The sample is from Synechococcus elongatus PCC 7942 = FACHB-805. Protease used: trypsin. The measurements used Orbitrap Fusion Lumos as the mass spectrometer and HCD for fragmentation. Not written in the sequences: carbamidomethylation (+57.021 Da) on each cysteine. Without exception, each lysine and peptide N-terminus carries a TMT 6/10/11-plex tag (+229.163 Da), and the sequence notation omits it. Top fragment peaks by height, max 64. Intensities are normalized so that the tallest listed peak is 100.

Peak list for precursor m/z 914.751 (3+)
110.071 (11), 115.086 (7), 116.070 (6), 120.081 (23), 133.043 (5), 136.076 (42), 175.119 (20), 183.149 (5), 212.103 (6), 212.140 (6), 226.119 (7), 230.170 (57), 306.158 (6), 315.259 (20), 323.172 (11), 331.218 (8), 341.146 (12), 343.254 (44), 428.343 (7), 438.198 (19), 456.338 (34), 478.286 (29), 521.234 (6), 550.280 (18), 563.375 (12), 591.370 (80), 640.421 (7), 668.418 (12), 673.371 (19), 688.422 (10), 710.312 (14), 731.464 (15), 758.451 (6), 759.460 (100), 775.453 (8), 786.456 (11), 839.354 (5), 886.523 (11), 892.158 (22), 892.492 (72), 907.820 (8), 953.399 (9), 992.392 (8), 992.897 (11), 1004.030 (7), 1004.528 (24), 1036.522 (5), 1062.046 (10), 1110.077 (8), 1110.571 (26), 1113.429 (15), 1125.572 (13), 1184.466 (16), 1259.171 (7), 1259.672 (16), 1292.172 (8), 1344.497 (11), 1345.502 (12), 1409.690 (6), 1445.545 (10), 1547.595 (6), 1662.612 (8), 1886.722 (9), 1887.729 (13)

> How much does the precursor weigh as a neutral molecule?
2741.231 Da, i.e. (m/z − 1.00728) × 3.

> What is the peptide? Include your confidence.
1. TFIPAPPQDTTCACNECPFMR (99%)

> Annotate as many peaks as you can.
y1	175.119
y2	306.158
y4	550.280
y5	710.312
y6	839.354
y7	953.399
y8	1113.429
y9	1184.466
y10	1344.497
y11	1445.545
y15	1886.722
y16++	992.392
b1	331.218
b2	478.286
b3	591.370
b4	688.422
b5	759.460
a3	563.375
a5	731.464
internal-PPQ	323.172
internal-PQD	341.146
internal-PPQD	438.198
imm. F	120.081
imm. C(cam)	133.043
tag ion	230.170
y16++ isotope	992.897
y10 isotope	1345.502
y15 isotope	1887.729

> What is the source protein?
Quinolinate synthase (nadA, Q9L790), residues 260 to 280.

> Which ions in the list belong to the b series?
b1, b2, b3, b4 and b5.